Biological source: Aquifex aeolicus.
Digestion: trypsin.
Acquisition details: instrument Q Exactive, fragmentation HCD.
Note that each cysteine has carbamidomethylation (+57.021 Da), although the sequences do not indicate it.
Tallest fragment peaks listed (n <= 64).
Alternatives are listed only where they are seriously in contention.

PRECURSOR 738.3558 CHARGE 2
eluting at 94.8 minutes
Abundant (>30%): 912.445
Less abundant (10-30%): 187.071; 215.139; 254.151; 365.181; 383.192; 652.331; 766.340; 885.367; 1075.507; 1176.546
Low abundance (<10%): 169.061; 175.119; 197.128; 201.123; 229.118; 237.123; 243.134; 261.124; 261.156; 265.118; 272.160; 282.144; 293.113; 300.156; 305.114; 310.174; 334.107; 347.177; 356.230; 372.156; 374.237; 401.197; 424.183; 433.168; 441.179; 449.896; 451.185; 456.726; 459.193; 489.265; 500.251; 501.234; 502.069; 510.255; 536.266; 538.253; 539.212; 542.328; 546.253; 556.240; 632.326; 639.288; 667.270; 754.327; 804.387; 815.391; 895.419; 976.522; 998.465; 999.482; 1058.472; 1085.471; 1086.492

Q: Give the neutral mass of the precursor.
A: From (m/z − 1.00728) × 2 we get 1474.697 Da.

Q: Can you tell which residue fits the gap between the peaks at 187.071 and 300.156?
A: Delta = 113.085; match: leucine or isoleucine (L/I) (residue mass 113.084).

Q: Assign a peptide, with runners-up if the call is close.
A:
- EGITYPYYDQVK, 99%

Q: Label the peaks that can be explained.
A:
374.24	y3
489.27	y4
652.33	y5
815.39	y6
912.45	y7
456.73	y7^2+
1075.51	y8
538.25	y8^2+
1176.55	y9
187.07	b2
300.16	b3
401.20	b4
356.23	y3-H2O
895.42	y7-NH3
1058.47	y8-NH3
169.06	b2-H2O
282.14	b3-H2O
383.19	b4-H2O
546.25	b5-H2O
272.16	a3
197.13	int. IT-H2O
215.14	int. IT
237.12	int. TY-CO
261.12	int. YP
265.12	int. TY
424.18	int. YPY
539.21	int. PYYD
667.27	int. PYYDQ
766.34	int. PYYDQV

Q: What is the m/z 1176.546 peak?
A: m/z 1176.546 is assigned as y9, that is, the last 9 residues (TYPYYDQVK), charge 1+.

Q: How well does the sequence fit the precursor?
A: Compared with the calculated m/z (738.3563), the error amounts to -0.7 ppm.

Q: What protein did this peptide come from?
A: Uncharacterized protein aq_460 (aq_460, O66765), residues 184 to 195.

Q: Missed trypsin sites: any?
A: None were missed.